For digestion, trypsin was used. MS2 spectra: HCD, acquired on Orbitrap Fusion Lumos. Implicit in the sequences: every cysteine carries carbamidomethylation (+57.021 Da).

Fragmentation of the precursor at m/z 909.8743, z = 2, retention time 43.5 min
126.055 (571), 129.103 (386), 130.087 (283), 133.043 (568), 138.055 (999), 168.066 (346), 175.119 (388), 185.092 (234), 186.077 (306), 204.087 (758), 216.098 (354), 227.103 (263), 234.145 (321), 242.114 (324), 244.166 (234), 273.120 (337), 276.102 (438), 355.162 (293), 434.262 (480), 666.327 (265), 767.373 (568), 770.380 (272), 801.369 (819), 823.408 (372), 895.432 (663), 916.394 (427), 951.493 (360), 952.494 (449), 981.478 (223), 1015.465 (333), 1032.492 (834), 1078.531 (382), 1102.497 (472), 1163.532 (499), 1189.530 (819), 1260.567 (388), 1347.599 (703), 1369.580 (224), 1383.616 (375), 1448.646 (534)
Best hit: TTCSSSEEDDCISLSK (prob. 0.60); alternatively anything else (prob. 0.40)
Peak assignments: 133.04: C(cam) immonium, 434.26: y4, 129.10: y1-18, 234.15: y2, 130.09: y1-17, 185.09: b2-18, 1369.58: y12